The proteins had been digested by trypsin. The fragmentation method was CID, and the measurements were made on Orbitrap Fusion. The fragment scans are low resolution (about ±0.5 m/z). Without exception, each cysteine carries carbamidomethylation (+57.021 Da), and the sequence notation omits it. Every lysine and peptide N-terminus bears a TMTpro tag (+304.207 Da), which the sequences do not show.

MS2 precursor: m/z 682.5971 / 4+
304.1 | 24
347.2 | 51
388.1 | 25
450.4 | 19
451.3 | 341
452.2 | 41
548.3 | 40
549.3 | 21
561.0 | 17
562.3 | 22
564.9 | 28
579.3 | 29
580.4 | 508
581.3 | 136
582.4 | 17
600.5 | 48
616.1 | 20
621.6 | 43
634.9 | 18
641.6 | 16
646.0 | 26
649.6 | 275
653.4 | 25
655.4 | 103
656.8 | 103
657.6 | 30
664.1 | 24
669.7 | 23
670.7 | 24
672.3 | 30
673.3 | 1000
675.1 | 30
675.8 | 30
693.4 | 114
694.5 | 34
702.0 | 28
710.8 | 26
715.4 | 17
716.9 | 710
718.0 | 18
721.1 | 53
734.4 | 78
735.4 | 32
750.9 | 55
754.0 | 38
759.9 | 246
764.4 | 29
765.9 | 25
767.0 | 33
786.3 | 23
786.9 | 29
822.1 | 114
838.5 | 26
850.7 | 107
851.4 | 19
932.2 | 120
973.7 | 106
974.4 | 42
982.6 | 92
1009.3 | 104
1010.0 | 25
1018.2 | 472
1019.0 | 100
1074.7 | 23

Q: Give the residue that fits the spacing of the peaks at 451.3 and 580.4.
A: The match is glutamate (E): gap 129.1, residue mass 129.0.

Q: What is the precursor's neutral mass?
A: Using (m/z − 1.00728) × 4, the mass is 2726.359 Da.

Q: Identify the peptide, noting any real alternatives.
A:
- MQQYTEHFMAAGYTAIEK - 0.99

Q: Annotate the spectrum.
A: y1 at 451.3, y1 M+1 at 452.2, y2-H2O at 562.3, y2 at 580.4, y2 M+1 at 581.3, y3 at 693.4, y3 M+1 at 694.5, b9^2 at 750.9, y4 at 764.4, b11^2 or y12^2 at 822.1, b4-NH3 at 838.5, b12^2 at 850.7, b13^2 at 932.2, b14-H2O^2 at 973.7, b14^2 at 982.6, b15^2 at 1018.2

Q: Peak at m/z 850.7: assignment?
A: At m/z 850.7: b12^2, corresponding to the first 12 residues (MQQYTEHFMAAG), charge 2+.

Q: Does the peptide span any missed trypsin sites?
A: No, none.

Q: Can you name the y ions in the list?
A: y1, y2, y3 and y4.